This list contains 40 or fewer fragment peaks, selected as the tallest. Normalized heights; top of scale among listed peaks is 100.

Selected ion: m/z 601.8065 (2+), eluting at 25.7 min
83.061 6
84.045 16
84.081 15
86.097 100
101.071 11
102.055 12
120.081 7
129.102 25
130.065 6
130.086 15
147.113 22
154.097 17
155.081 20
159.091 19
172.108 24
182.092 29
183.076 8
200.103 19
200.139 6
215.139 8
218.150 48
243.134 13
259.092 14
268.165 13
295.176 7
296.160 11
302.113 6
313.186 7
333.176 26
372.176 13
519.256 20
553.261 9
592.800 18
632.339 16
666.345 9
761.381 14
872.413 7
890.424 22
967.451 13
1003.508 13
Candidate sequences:
#1 QAIEELWDAK 0.99
Error: +0.5 ppm
Share of listed intensity explained: 90%
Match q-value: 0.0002
Protein: Phenylacetate--CoA ligase (Cthe_2792, A3DJ62)
Protein positions: 231-240
Species: Acetivibrio thermocellus
Order not shown by the fragments: Q1-A2
What each peak is: {"147.11": "y1", "218.15": "y2", "333.18": "y3", "519.26": "y4", "632.34": "y5", "761.38": "y6", "890.42": "y7", "1003.51": "y8", "200.10": "b2", "313.19": "b3", "129.10": "y1-H2O", "130.09": "y1-NH3", "200.14": "y2-H2O", "872.41": "y7-H2O", "182.09": "b2-H2O", "183.08": "b2-NH3", "295.18": "b3-H2O", "296.16": "b3-NH3", "553.26": "b5-H2O", "666.35": "b6-H2O", "967.45": "b8-H2O", "101.07": "a1", "172.11": "a2", "592.80": "p-H2O++", "215.14": "int. IE-CO", "243.13": "int. IE", "259.09": "int. EE", "302.11": "int. WD", "372.18": "int. IEE", "84.05": "imm(E-H2O)", "84.08": "imm(K-NH3)", "86.10": "imm(L/I)", "102.06": "imm(E)", "159.09": "imm(W)"}

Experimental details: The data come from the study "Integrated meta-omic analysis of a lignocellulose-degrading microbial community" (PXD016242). Recorded for this sample: organism: SEM1b microbial consortium (Ruminiclostridium thermocellum, Coprothermobacter proteolyticus, Methanothermobacter thermautotrophicus and others); material: cells from culture; medium: spruce cellulose medium; time: 13 h. Proteins were proteolysed with trypsin. How were the spectra acquired? On Q Exactive, using HCD.